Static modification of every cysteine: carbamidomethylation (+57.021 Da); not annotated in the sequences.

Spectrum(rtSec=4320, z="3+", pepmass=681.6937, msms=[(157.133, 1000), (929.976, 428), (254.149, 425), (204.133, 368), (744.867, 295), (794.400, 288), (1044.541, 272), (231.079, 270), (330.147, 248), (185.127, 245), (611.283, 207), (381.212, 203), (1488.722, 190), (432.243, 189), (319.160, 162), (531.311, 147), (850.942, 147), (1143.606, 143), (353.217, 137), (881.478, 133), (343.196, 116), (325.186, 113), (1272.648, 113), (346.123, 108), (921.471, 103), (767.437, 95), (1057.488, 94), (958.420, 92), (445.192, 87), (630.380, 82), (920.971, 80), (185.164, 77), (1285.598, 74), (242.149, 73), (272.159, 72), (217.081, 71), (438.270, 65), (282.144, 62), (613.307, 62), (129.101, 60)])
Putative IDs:
  AIGTLVSEEVYNHVVLDGK - confident, 99%
Monoisotopic mass: 2042.0684 Da
Intensity explained: 79%
Backbone bonds with an ion: 15 of 18
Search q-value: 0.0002
Neutral mass: 2042.059 Da
Residues the ladder does not order: A1-I2, S7-E8, G18-K19
Interpreted peaks: 204.133 (y2) | 319.160 (y3) | 432.243 (y4) | 531.311 (y5) | 630.380 (y6) | 767.437 (y7) | 881.478 (y8) | 1044.541 (y9) | 1143.606 (y10) | 1272.648 (y11) | 1488.722 (y13) | 744.867 (y13++) | 794.400 (y14++) | 850.942 (y15++) | 929.976 (y17++) | 185.127 (b2) | 242.149 (b3) | 343.196 (b4) | 129.101 (y1-H2O) | 920.971 (y17-H2O++) | 921.471 (y17-NH3++) | 325.186 (b4-H2O) | 438.270 (b5-H2O) | 157.133 (a2) | 217.081 (internal-SE) | 254.149 (internal-IGT-H2O) | 272.159 (internal-IGT) | 346.123 (internal-SEE) | 445.192 (internal-VSEE)

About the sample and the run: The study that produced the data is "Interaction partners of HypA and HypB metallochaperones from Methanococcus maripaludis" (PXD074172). Sample organism: Methanococcus maripaludis. The study identifies proteins that interact with the nickel metallochaperones HypA and HypB in the methanogen Methanococcus maripaludis. Strep-tagged HypA or HypB was overexpressed in M. maripaludis and affinity purified, and co-purifying proteins were identified by LC-MS/MS. Recorded for this sample: material: Strep-Tactin affinity-purified protein complexes. Proteins were subjected to digestion with trypsin. The instrument in this experiment was Orbitrap Fusion Lumos.